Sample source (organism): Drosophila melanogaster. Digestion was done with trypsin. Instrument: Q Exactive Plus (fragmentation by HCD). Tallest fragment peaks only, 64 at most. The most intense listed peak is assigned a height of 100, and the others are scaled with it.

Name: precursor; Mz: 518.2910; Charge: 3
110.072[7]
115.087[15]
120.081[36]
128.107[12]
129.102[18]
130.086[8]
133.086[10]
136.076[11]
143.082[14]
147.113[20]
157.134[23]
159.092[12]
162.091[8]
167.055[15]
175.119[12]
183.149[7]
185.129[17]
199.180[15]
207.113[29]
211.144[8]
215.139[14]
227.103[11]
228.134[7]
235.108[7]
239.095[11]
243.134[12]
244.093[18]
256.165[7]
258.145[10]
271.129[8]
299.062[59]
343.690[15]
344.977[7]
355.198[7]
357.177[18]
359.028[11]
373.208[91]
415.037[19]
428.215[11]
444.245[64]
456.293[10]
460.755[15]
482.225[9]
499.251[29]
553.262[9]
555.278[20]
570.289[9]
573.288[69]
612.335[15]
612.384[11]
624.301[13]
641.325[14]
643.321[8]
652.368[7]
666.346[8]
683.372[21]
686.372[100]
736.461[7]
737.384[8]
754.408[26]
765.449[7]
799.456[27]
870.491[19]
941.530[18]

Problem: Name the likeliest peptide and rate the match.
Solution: AAINELAAIIEAPEK, probability 99%

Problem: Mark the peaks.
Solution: 147.113 is y1 | 373.208 is y3 | 444.245 is y4 | 573.288 is y5 | 686.372 is y6 | 343.690 is y6++ | 799.456 is y7 | 870.491 is y8 | 941.530 is y9 | 143.082 is b2 | 256.165 is b3 | 499.251 is b5 | 612.335 is b6 | 683.372 is b7 | 754.408 is b8 | 129.102 is y1-H2O | 130.086 is y1-NH3 | 258.145 is y2-H2O | 355.198 is y3-H2O | 555.278 is y5-H2O | 482.225 is b5-NH3 | 666.346 is b7-NH3 | 737.384 is b8-NH3 | 115.087 is a2 | 157.134 is internal AI-CO | 185.129 is internal AI | 215.139 is internal EL-CO | 227.103 is internal PE | 228.134 is internal IN | 243.134 is internal EL | 244.093 is internal NE | 357.177 is internal INE | 428.215 is internal AINE

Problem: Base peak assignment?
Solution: The peak at m/z 686.372 belongs to y6, i.e. the last 6 residues (IEAPEK), charge 1+.